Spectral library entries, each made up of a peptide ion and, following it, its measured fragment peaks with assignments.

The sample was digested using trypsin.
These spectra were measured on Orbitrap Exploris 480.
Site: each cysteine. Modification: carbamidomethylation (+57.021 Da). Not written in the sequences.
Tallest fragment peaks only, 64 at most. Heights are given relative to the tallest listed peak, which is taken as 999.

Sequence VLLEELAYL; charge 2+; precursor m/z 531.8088
768.448, int 38 b7
697.412, int 75 b6
669.383, int 60
655.364, int 86
652.389, int 20
641.389, int 18
639.405, int 23
624.358, int 16
610.344, int 52
598.344, int 54
584.328, int 138 b5
566.316, int 24 b5-H2O
556.342, int 20
556.292, int 75
542.282, int 50
539.308, int 23
538.286, int 25
528.300, int 24
526.325, int 39
524.272, int 17
511.275, int 38
508.312, int 19
485.260, int 118 internal LLEE
481.302, int 16
471.245, int 44
467.248, int 19
457.264, int 15
455.288, int 49 b4
447.260, int 18
443.213, int 84 internal EELA
427.254, int 27
425.202, int 56
413.239, int 33
397.281, int 26
395.229, int 30
372.176, int 214 internal LEE
358.160, int 15
356.219, int 52 internal LLE
354.166, int 52 internal LEE-H2O
342.203, int 23
326.243, int 25 b3
314.171, int 41 internal ELA
295.166, int 235 y2
284.197, int 51
281.223, int 17
259.093, int 53 internal EE
249.160, int 23
243.135, int 93 internal LE
239.175, int 18
235.108, int 27 internal AY
227.176, int 35 internal LL
215.139, int 27 internal LE-CO
213.160, int 89 b2
207.113, int 41 internal AY-CO
199.180, int 22 internal LL-CO
185.165, int 135 a2
185.128, int 14 internal LA
157.134, int 18 internal LA-CO
143.118, int 29
136.076, int 999 imm. Y
132.102, int 334 y1
129.102, int 18
120.081, int 39
119.049, int 28
P(correct): 99%

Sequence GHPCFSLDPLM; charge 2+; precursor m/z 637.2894
1172.672, int 52
1124.518, int 73 b10
1071.624, int 284
1045.531, int 107
1011.428, int 94 b9
972.554, int 422
971.555, int 89
967.498, int 72
917.491, int 61
914.382, int 999 b8
896.369, int 112 b8-H2O
857.529, int 193
856.526, int 58
799.355, int 124 b7
786.491, int 183
785.489, int 62
781.345, int 69 b7-H2O
757.448, int 51
720.302, int 511 internal PCFSLD
702.292, int 49
700.387, int 247
686.270, int 154 b6
673.407, int 265
672.405, int 146
668.260, int 68 b6-H2O
658.378, int 136
599.241, int 90 b5
528.288, int 71
525.277, int 71
517.093, int 55
501.358, int 88
500.355, int 63
405.159, int 57 internal PCF
376.016, int 92
360.195, int 132 y3
342.202, int 81
340.187, int 62
316.150, int 55 internal SLD
312.156, int 60
286.139, int 55
259.123, int 50
258.091, int 87
257.197, int 147
249.160, int 102
243.134, int 96
229.119, int 72
227.175, int 63
215.139, int 131
211.144, int 163
201.123, int 198
199.181, int 157
195.088, int 98 b2
185.092, int 59
183.149, int 229
183.113, int 93
175.119, int 120
173.128, int 206
150.058, int 118 y1
147.113, int 69
136.076, int 256
130.086, int 53
120.081, int 271 imm. F
116.071, int 76
110.071, int 84 imm. H
P(correct): 99%

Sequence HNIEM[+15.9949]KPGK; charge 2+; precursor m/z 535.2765
1069.539, int 345 parent
1052.512, int 25
1005.546, int 475
998.459, int 53
988.530, int 84
980.451, int 79
943.456, int 20
941.449, int 69
932.487, int 185 y8
915.462, int 24 y8-NH3
882.498, int 21
881.385, int 733
879.457, int 51
877.451, int 71
868.488, int 197 y8-CH4SO
863.374, int 225
853.391, int 761
835.379, int 134
818.443, int 119 y7
769.365, int 45 b6
754.444, int 109 y7-CH4SO
744.326, int 738
726.316, int 180
716.331, int 77
705.363, int 98 y6
687.348, int 20 y6-H2O
683.313, int 20
657.294, int 173
641.361, int 35 y6-CH4SO
641.267, int 23 b5
629.299, int 22
577.271, int 24 b5-CH4SO
576.317, int 21 y5
528.252, int 110
526.270, int 33 parent-H2O++
518.262, int 26 internal IEM[+15.9949]K
512.316, int 24 y5-CH4SO
494.234, int 38 b4
476.732, int 38
429.280, int 41 y4
415.036, int 34
365.193, int 67 b3
357.177, int 22 internal NIE
347.184, int 41 b3-H2O
301.187, int 204 y3
299.062, int 71
283.177, int 23 y3-H2O
281.051, int 21
276.138, int 31
252.109, int 202 b2
235.083, int 35 b2-NH3
225.098, int 20
224.115, int 26 a2
212.139, int 25
207.088, int 43
204.134, int 34 y2
200.139, int 29
197.103, int 24
189.124, int 34
173.092, int 23
147.113, int 30 y1
138.066, int 30
129.102, int 98 y1-H2O
110.071, int 999 imm. H
P(correct): 99%

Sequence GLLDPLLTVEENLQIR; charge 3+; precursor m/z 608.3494
1642.383, int 72
1217.715, int 227
1214.672, int 311 y10
1196.661, int 132 y10-H2O
1101.592, int 819 y9
1084.578, int 104
1000.543, int 358 y8
901.474, int 999 y7
884.448, int 72 y7-NH3
859.453, int 62
823.493, int 112 b8
820.445, int 57
805.481, int 81 b8-H2O
772.429, int 539 y6
722.445, int 269 b7
643.387, int 378 y5
639.371, int 80
635.375, int 93
621.362, int 286
552.338, int 71
540.302, int 170
529.345, int 166 y4
524.346, int 54 internal PLLTV
522.292, int 648
508.276, int 74
496.278, int 65 b5
439.254, int 459 internal LLDP
425.239, int 92
416.262, int 180 y3
411.260, int 87
407.264, int 93
399.228, int 54 b4
397.281, int 93
369.287, int 60
364.150, int 125
346.140, int 164
326.171, int 695 internal LDP
324.228, int 80 internal PLL
296.197, int 61
288.203, int 96 y2
284.197, int 914 b3
281.150, int 99
263.104, int 65
239.176, int 131
235.108, int 95
229.118, int 94 internal LD
215.139, int 87 internal LT
213.088, int 66 internal DP
211.144, int 282 internal PL
201.123, int 229 internal TV
199.181, int 91
197.129, int 183 internal LT-H2O
185.165, int 71
183.149, int 207 internal PL-CO
182.081, int 372
175.119, int 157 y1
173.128, int 183 internal TV-CO
171.113, int 378 b2
169.134, int 97
165.055, int 202
143.118, int 695 a2
136.076, int 237
129.102, int 56
120.081, int 255
P(correct): 99%